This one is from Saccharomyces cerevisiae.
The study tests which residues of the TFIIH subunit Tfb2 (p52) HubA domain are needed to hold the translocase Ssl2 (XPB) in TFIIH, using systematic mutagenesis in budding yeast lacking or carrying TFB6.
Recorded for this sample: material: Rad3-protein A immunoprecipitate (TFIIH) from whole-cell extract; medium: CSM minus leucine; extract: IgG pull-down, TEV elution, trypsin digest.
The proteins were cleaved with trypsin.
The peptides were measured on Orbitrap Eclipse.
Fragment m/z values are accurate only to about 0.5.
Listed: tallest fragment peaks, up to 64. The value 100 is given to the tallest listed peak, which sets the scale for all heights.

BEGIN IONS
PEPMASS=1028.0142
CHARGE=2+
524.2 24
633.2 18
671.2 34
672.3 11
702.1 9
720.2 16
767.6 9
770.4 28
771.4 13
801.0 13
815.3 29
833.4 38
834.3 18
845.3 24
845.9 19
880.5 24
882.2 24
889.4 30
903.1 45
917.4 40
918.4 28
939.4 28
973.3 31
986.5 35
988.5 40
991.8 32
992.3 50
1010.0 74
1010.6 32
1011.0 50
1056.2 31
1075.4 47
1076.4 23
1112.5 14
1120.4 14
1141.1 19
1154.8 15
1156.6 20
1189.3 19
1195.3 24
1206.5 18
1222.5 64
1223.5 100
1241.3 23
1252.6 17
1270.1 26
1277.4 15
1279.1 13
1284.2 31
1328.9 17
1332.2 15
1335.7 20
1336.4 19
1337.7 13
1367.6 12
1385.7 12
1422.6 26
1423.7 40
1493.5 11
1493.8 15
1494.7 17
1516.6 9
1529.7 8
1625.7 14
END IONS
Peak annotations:
y4 524.2
b6 633.2
y5 671.2
y5 13C 672.3
b7-H2O 702.1
b7 720.2
y6 770.4
y6 13C 771.4
b8-H2O 815.3
b8 833.4
b8 13C 834.3
y15²⁺ 845.3
y7 917.4
y7 13C 918.4
y8 988.5
y9 1075.4
y9 13C 1076.4
b11-H2O 1120.4
y10 1222.5
y11 1335.7
y12 1422.6
y13 1493.8
Candidates:
1. YDSPVASLFSAFVFYVSR	very strong
Chemical formula: C99H139N21O27
Monoisotopic mass: 2054.0149 Da
Precursor error: -0.5 ppm
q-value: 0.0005
Organism: Saccharomyces cerevisiae